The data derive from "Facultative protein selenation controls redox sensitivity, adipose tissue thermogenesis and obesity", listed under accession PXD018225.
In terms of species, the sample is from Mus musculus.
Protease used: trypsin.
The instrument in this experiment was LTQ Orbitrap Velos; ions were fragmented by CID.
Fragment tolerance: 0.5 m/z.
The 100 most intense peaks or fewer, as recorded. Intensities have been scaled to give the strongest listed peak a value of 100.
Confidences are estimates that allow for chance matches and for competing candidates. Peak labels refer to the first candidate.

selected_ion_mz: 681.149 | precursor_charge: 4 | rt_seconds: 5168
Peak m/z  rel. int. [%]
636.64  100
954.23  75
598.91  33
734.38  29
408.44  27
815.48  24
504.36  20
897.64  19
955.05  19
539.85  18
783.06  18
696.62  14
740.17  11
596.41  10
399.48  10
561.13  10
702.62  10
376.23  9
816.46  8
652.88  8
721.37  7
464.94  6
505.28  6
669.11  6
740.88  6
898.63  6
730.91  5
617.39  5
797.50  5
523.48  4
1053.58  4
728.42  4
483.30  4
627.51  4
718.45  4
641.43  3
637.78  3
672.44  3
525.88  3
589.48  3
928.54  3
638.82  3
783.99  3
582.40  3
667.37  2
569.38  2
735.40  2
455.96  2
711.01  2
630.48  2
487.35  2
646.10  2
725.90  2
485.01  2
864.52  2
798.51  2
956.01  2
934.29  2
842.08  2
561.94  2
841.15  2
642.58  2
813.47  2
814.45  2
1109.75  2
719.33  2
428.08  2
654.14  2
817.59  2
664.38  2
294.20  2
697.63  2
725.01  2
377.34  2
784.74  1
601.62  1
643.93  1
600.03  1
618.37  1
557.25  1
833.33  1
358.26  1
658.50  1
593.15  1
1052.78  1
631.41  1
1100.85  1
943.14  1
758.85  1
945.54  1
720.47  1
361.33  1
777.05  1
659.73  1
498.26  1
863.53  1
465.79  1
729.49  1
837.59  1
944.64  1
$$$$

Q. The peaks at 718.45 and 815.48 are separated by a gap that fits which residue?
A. That is a gap of 97.03, so it matches proline (P) (residue mass 97.05).

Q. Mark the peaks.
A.
376.23  y1
377.34  y1 M+1
408.44  y5 2+
464.94  y6 2+
487.35  y2-NH3
504.36  y2
505.28  y2 M+1
561.13  b10 3+
598.91  b11 3+
617.39  y3
618.37  y3 M+1
636.64  b12 3+
702.62  b14 3+
718.45  y4
719.33  y4 M+1
740.17  b15 3+
783.06  b16 3+
797.50  y5-H2O
798.51  y5-H2O M+1
815.48  y5
816.46  y5 M+1
897.64  b11 2+
928.54  y6
954.23  b12 2+

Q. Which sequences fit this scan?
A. (+229.16)-FMSHSEFK(+229.16)DLILPTIQK(+229.16)
Chance of being right: 99%

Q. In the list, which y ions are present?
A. y1, y2, y3, y4, y5 and y6.